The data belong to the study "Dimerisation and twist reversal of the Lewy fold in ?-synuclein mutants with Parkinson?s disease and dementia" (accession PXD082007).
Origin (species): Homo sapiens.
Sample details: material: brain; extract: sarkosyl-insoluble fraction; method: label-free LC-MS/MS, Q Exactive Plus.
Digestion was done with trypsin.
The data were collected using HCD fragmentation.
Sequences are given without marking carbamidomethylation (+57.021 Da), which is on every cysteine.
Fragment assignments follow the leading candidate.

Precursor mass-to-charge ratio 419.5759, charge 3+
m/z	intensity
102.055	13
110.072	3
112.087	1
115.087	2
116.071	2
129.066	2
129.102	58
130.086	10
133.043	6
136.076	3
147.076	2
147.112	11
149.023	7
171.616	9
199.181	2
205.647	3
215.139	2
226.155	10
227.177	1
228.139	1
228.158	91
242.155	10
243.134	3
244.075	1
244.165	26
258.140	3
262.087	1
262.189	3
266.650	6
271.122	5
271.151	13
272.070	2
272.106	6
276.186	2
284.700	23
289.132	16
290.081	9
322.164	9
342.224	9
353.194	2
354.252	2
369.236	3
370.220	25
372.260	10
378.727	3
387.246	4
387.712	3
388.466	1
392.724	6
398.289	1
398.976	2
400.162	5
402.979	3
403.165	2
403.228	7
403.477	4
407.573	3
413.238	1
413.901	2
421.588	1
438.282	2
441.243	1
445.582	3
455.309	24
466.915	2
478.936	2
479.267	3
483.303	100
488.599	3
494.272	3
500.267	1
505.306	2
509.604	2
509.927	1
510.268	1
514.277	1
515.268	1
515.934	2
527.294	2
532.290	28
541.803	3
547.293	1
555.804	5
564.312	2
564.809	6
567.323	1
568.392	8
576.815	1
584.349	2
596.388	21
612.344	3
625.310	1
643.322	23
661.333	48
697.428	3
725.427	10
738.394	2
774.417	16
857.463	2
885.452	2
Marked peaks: 147.112 [y1 +K], 244.165 [y2 +P], 372.260 [y3 +K], 532.290 [y4 +C], 266.650 [y4++], 661.333 [y5 +E], 774.417 [y6 +I], 387.712 [y6++], 271.151 [b3 +GGR], 370.220 [b4 +V], 483.303 [b5 +I], 242.155 [b5++], 596.388 [b6 +I], 725.427 [b7 +E], 885.452 [b8 +C], 555.804 [b10++ +KP], 129.102 [y1-H2O], 130.086 [y1-NH3], 226.155 [y2-H2O], 354.252 [y3-H2O], 514.277 [y4-H2O], 515.268 [y4-NH3], 643.322 [y5-H2O], 322.164 [y5-H2O++], 353.194 [b4-NH3], 547.293 [b10-NH3++], 342.224 [a4], 455.309 [a5], 568.392 [a6], 857.463 [a8], 413.901 [prec-NH3+++], 199.181 [internal II-CO], 215.139 [internal IE-CO], 227.177 [internal II], 243.134 [internal IE], 262.087 [internal EC-CO], 272.070 [internal EC-H2O], 289.132 [internal CK], 290.081 [internal EC], 403.165 [internal IEC], 102.055 [imm E], 112.087 [imm R-NH3], 133.043 [imm C(cam)]
Assignment: GGRVIIECKPK
Confidence in the match: firm, 99%
Modified residues: only the fixed ones | Calculated mass: 1255.7071 Da | Mass error: -1.0 ppm | Explained intensity: 68% | Cleavages seen: 8 of 10 | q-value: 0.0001 | Organism: Homo sapiens | Neutral mass: 1255.706 Da | Order taken from the database: G1-R3